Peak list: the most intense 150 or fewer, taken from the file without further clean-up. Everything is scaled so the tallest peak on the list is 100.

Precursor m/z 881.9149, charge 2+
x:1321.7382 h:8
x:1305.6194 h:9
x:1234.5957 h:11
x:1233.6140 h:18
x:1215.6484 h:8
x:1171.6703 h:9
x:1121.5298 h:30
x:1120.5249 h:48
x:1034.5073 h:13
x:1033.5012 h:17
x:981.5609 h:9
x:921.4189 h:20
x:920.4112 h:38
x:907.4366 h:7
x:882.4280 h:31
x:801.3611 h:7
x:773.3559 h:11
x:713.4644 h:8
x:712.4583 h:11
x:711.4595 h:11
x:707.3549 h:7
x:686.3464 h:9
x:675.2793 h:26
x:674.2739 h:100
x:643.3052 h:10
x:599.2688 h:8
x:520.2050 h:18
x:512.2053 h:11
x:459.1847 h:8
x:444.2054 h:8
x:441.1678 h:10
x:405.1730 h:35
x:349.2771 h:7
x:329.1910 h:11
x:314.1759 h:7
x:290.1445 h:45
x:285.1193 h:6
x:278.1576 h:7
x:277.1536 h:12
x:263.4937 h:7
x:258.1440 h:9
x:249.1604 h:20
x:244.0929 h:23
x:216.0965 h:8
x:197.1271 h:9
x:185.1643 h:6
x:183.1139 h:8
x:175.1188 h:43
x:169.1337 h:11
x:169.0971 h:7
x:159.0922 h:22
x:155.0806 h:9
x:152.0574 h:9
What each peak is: 175.1188 = y1 +R, 290.1445 = y2 +D, 405.1730 = y3 +D, 520.2050 = y4 +N[+0.9840], 674.2739 = y6 +PG, 920.4112 = y8 +FV, 1033.5012 = y9 +I, 1120.5249 = y10 +S, 1233.6140 = y11 +L, 459.1847 = b6, 643.3052 = b8 +AL, 441.1678 = b6-H2O, 512.2053 = b7-H2O, 155.0806 = PG internal, 169.1337 = VP-CO internal, 197.1271 = VP internal, 216.0965 = GAS internal, 244.0929 = GDA internal, 675.2793 = y6 isotope, 921.4189 = y8 isotope, 1034.5073 = y9 isotope, 1121.5298 = y10 isotope
Call: AGASGDALSIFVPGN[+0.9840]DDR - 98%
Chemical formula: C74H115N21O29
Mass error: -1.0 ppm
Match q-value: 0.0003
Protein: DEAD-box ATP-dependent RNA helicase RhpA (rhlE, Q1LK67)
Location: 417-434
Neutral mass: 1761.815 Da
Order not shown by the fragments: A1-D6, F11-V12, P13-G14

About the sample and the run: Species of origin: Cupriavidus metallidurans CH34. Conditions of this sample: medium: Tris-buffered mineral salt medium with sodium gluconate. The protease used was trypsin. Run on Orbitrap Exploris 480, fragmented with HCD.